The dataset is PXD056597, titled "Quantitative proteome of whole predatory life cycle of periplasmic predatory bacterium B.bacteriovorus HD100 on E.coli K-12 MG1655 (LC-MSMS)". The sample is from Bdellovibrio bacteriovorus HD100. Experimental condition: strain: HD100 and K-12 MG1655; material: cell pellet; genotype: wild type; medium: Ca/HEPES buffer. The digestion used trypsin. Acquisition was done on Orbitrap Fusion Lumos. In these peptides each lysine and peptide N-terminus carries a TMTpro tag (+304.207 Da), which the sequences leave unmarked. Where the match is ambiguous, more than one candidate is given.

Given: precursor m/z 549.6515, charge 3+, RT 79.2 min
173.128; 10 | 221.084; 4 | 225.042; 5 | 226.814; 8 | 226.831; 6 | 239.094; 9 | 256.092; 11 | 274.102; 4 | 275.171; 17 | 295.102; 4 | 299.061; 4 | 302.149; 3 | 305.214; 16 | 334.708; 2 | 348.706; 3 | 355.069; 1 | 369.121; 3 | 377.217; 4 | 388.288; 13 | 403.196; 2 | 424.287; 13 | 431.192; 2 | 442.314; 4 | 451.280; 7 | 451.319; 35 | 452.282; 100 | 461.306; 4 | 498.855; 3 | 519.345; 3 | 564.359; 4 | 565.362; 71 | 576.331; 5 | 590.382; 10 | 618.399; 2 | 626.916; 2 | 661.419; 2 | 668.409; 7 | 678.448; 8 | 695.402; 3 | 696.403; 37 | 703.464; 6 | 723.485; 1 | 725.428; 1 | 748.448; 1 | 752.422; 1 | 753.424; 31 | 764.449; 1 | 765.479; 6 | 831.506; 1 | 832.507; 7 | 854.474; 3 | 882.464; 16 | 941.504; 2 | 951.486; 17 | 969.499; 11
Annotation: b1 at 452.282, y2 at 565.362, b3 at 696.403, y1 at 451.319, b4 at 753.424, b6-H2O at 951.486, b5 at 882.464, whole tag at 305.214, a1 at 424.287, b6 at 969.499, int GES-H2O at 256.092, y3 at 678.448, a3 at 668.409, y4 at 765.479, int GES at 274.102, int PFG at 302.149, a5 at 854.474, int PFGE at 431.192, a6 at 941.504, y3-NH3 at 661.419, y4-NH3 at 748.448, a4 at 725.428
Peptide: FPFGESLNK (very strong)
Modifications: only the fixed ones
Elemental formula: C65[13C]14H121N13[15N]4O20
Precursor mass error: +0.1 ppm
Share of listed intensity explained: 72%
Measured neutral mass: 1645.933 Da
Residues the ladder does not order: P2-F3